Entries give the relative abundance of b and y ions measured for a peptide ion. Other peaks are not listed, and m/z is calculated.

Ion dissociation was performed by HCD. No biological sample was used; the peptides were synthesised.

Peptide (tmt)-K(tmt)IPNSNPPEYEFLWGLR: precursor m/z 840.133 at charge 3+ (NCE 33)
175.119:7 y1
294.218:7 b1 2+
345.224:4 y3
350.760:19 b2 2+
399.286:1 b3 2+
456.308:15 b4 2+
499.824:19 b5 2+
531.304:5 y4
556.845:100 b6 2+
587.428:12 b1
605.371:17 b7 2+
644.388:4 y5
655.332:9 y10 2+
700.512:16 b2
703.859:71 y11 2+
718.419:9 b9 2+
791.456:10 y6
799.951:3 b10 2+
864.472:10 b11 2+
909.944:2 y15 2+
911.608:4 b4
920.499:6 y7
938.006:6 b12 2+
994.548:5 b13 2+
998.640:4 b5
1083.562:10 y8
1112.683:27 b6
1116.099:1 b15 2+
1172.641:3 b16 2+
1212.605:5 y9
1309.658:27 y10
1406.710:27 y11
1520.753:2 y12
1607.785:2 y13
1818.881:4 y15

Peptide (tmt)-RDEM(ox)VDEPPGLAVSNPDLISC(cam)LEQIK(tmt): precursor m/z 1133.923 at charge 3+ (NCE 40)
251.153:4 b2 2+
315.674:6 b3 2+
376.276:100 y1
386.271:10 b1
389.192:3 b4 2+
489.360:52 y2
496.239:53 b6 2+
501.298:21 b2
560.761:21 b7 2+
609.287:31 b8 2+
617.418:48 y3
630.341:13 b3
657.813:5 b9 2+
686.324:48 b10 2+
742.866:35 b11 2+
746.461:36 y4
772.931:1 y11 2+
777.376:4 b4
778.385:35 b12 2+
827.919:9 b13 2+
859.545:27 y5
871.435:4 b14 2+
873.469:3 y13 2+
876.445:4 b5
928.456:32 b15 2+
976.983:1 b16 2+
991.472:47 b6
1019.576:25 y6
1034.496:5 b17 2+
1106.608:84 y7
1120.514:39 b7
1140.627:1 y19 2+
1217.567:3 b8
1219.692:26 y8
1332.776:13 y9
1371.641:6 b10
1447.803:4 y10
1484.725:3 b11
1544.856:14 y11
1555.762:3 b12
1658.898:1 y12
1745.931:1 y13

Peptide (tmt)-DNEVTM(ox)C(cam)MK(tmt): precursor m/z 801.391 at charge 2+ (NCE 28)
345.197:100 b1
376.276:80 y1
459.240:19 b2
507.316:35 y2
588.283:84 b3
667.347:35 y3
687.351:93 b4
788.399:44 b5
814.382:23 y4
915.430:42 y5
935.434:15 b6
1014.498:24 y6
1143.541:7 y7

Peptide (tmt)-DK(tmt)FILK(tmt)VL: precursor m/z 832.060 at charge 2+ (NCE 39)
231.170:22 y2
345.197:100 b1
481.807:10 b4 2+
588.428:31 y3
659.965:39 y7 2+
701.512:18 y4
702.455:57 b2
716.978:89 b6 2+
766.513:23 b7 2+
814.596:20 y5
849.523:84 b3
962.608:68 b4
1075.692:45 b5

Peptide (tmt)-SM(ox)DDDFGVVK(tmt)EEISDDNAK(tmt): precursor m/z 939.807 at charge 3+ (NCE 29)
317.202:20 b1
376.276:60 y1
447.313:40 y2
561.356:100 y3
579.265:20 b3
676.383:80 y4
694.292:20 b4
791.410:20 y5
803.938:40 y10 2+
809.318:40 b5
853.472:20 y11 2+
878.442:80 y6
931.517:40 y13 2+
991.526:40 y7
1005.051:80 y14 2+
1062.565:40 y15 2+
1120.078:40 y16 2+
1120.568:100 y8
1249.611:40 y9

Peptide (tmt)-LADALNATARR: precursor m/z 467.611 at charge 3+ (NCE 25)
175.119:21 y1
252.156:3 y4 2+
287.675:4 y5 2+
343.254:3 b1
344.696:9 y6 2+
401.238:2 y7 2+
402.257:5 y3
414.291:2 b2
436.757:100 y8 2+
494.270:2 y9 2+
503.305:11 y4
529.318:59 b3
529.789:6 y10 2+
574.342:6 y5
600.355:47 b4
613.856:32 b10 2+
688.385:6 y6
713.440:23 b5
827.482:6 b6
898.520:3 b7

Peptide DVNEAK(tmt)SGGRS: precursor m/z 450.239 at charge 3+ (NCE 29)
215.103:10 b2
319.172:1 y3
329.146:3 b3
376.194:6 y4
410.746:23 y6 2+
446.264:42 y7 2+
458.188:2 b4
463.226:16 y5
510.785:24 y8 2+
515.772:5 b8 2+
567.807:100 y9 2+
622.333:4 b10 2+

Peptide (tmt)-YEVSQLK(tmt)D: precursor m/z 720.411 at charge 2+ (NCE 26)
393.234:17 b1
491.303:10 y2
522.276:25 b2
604.387:10 y3
621.345:22 b3
653.892:100 b7 2+
708.377:9 b4
732.445:8 y4
819.477:32 y5
836.435:11 b5
918.546:19 y6
949.519:11 b6
1047.588:17 y7

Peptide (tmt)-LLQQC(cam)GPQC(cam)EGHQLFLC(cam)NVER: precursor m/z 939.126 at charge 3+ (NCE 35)
175.119:49 y1
304.162:13 y2
343.254:56 b1
403.230:8 y3
456.338:64 b2
517.273:13 y4
584.397:62 b3
658.332:5 y10 2+
677.304:34 y5
712.456:63 b4
790.388:37 y6
819.390:20 b12 2+
872.486:48 b5
883.419:21 b13 2+
929.508:90 b6
937.456:84 y7
939.961:8 b14 2+
1013.495:8 b15 2+
1050.540:100 y8
1154.619:28 b8
1178.599:83 y9
1314.650:12 b9
1315.658:29 y10
1372.679:44 y11
1443.692:15 b10
1500.714:27 b11
1501.722:34 y12
1661.752:17 y13

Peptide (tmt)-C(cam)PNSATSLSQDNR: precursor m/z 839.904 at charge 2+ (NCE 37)
175.119:18 y1
289.162:100 y2
390.201:81 b1
404.189:4 y3
532.247:3 y4
601.297:8 b3
619.279:8 y5
645.308:2 y12 2+
688.329:11 b4
732.363:4 y6
759.366:11 b5
819.396:9 y7
860.413:12 b6
920.443:11 y8
947.445:13 b7
991.480:9 y9
1060.529:9 b8
1078.512:11 y10
1147.562:6 b9
1192.555:7 y11
1275.620:3 b10
1289.608:72 y12
1390.647:19 b11

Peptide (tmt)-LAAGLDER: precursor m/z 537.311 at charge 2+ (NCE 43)
175.119:36 y1
304.162:100 y2
343.254:18 b1
414.291:12 b2
419.188:1 y3
485.328:7 b3
542.350:13 b4
655.434:3 b5
660.331:1 y6
731.368:4 y7
770.461:13 b6
899.504:2 b7

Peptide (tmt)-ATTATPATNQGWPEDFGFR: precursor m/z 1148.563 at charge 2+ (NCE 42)
175.119:29 y1
301.207:47 b1
322.187:4 y2
379.209:8 y3
402.255:35 b2
503.303:47 b3
526.277:100 y4
574.340:43 b4
641.304:12 y5
675.387:27 b5
770.347:1 y6
843.477:4 b7
867.400:13 y7
944.525:2 b8
1053.479:2 y8
1058.568:1 b9
1110.500:4 y9
1243.648:1 b11
1352.602:1 y11
1621.739:3 y14

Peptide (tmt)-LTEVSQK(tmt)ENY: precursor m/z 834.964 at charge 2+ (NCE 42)
343.254:46 b1
444.302:31 b2
573.345:100 b3
622.884:6 b7 2+
672.413:42 b4
687.406:4 b8 2+
744.427:4 b9 2+
759.445:22 b5
782.425:19 y4
887.504:15 b6
910.483:7 y5
997.515:23 y6
1096.584:6 y7
1225.626:4 y8
1326.674:7 y9

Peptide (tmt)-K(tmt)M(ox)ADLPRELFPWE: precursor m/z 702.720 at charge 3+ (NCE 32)
148.060:19 y1
294.218:15 b1 2+
334.140:24 y2
367.735:4 b2 2+
403.254:4 b3 2+
431.193:100 y3
460.767:60 b4 2+
517.309:12 b5 2+
578.261:11 y4
587.428:3 b1
643.886:3 b7 2+
708.408:5 b8 2+
764.950:21 b9 2+
838.484:82 b10 2+
920.528:7 b4
980.050:7 b12 2+
1073.542:11 y8
1186.625:26 y9
1301.652:4 y10
1372.690:2 y11